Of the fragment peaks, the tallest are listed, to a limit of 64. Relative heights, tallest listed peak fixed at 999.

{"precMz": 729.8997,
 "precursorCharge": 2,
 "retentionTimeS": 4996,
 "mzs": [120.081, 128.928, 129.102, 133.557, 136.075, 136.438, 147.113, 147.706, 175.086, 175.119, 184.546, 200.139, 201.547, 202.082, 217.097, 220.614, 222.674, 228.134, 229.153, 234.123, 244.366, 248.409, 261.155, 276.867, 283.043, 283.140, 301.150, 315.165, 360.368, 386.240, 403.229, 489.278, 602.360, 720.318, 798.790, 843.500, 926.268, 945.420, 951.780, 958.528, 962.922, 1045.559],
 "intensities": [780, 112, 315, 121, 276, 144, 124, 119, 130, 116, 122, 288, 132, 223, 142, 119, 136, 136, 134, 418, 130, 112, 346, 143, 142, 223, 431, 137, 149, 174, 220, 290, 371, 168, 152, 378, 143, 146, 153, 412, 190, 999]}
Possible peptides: {"VSNLSDLQLNVTR": "99%"}
Modifications: none; Intensity explained: 35%; Cleavages seen: 7 of 12; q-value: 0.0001; Species: Sparus aurata
Peak assignments: 175.119: y1; 283.140: b3-H2O; 301.150: b3; 315.165: int. SNL; 489.278: y4; 602.360: y5; 843.500: y7; 958.528: y8; 1045.559: y9

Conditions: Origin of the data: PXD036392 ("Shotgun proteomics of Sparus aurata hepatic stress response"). The sample is from Sparus aurata. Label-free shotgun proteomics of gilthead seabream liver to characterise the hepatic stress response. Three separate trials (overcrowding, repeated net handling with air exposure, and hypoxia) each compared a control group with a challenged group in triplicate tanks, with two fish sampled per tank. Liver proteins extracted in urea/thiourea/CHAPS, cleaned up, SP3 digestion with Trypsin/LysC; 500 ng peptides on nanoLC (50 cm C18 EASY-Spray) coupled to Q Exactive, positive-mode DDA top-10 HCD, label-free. Experimental condition: material: liver; trial: overcrowding; time: 54 days. Protein cleavage by trypsin. Spectra from Q Exactive.